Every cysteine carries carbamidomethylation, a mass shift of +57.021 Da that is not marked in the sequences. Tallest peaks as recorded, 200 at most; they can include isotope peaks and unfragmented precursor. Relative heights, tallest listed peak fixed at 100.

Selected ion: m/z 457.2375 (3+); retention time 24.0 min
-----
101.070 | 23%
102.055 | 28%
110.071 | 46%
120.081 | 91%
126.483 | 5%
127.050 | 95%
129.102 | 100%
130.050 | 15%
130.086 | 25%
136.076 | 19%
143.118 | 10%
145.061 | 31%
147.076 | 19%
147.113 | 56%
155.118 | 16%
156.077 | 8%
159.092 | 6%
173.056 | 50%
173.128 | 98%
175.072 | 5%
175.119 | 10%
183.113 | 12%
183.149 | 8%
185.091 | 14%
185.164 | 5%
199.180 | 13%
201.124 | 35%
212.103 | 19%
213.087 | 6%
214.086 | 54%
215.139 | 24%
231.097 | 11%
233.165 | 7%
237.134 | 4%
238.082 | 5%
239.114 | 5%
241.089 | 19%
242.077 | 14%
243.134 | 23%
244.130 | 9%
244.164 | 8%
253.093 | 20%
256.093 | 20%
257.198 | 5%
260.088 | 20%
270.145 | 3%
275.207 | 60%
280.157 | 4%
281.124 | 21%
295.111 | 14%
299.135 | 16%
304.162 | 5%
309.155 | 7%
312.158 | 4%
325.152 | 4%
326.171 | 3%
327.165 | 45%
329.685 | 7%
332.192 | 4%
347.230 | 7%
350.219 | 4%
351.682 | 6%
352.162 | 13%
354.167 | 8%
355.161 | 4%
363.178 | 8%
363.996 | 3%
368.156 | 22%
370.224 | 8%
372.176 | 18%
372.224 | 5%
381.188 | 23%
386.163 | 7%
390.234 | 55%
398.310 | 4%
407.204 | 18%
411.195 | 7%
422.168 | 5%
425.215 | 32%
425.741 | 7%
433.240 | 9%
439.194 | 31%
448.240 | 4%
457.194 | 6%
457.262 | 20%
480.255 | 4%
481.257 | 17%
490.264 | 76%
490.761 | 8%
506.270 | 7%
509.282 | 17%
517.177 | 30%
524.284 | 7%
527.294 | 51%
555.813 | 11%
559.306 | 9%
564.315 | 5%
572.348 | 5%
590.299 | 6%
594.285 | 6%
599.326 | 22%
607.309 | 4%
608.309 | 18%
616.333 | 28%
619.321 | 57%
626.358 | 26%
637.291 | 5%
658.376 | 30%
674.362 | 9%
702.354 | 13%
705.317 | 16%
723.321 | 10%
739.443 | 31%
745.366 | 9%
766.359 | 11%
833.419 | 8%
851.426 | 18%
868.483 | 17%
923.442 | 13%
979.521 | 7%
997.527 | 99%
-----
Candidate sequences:
- GDSLEELVHN[Deamidated]KK: 0.99
Chemical formula: C58H96N16O22
Monoisotopic mass: 1368.6885 Da
Mass error: +1.6 ppm
Matched intensity: 40%
Bonds covered: 10 of 11
Source protein: AMP-dependent synthetase/ligase domain-containing protein (SMACR_01764, A0A8S9A0U6)
Fragment assignments: imm E 102.055, imm H 110.071, y1-H2O 129.102, y1-NH3 130.086, a2 145.061, y1 147.113, b2 173.056, b3-H2O 242.077, y2-H2O 257.198, b3 260.088, y2 275.207, int. LVH 350.219, int. VHN[Deamidated] 352.162, int. LEE-H2O 354.167, b4-H2O 355.161, y6 2+ 370.224, int. LEE 372.176, y3-H2O 372.224, int. HN[Deamidated]K 381.188, y3 390.234, y7-H2O 2+ 425.741, int. VHN[Deamidated]K 480.255, y8-H2O 2+ 490.264, y4-H2O 509.282, y4 527.294, y9 2+ 555.813, y10 2+ 599.326, y5 626.358, y6 739.443, y7 868.483, y8-H2O 979.521, y8 997.527

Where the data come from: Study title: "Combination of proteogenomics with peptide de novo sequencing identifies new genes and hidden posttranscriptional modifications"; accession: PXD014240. The sample comes from Sordaria macrospora. Sample conditions: strain: R19027 (wild type); genotype: wild type; genome: PRJNA391581; material: mycelium; time: 7 days; medium: BMM liquid medium; method: trypsin digestion, pH 8. enzyme=trypsin.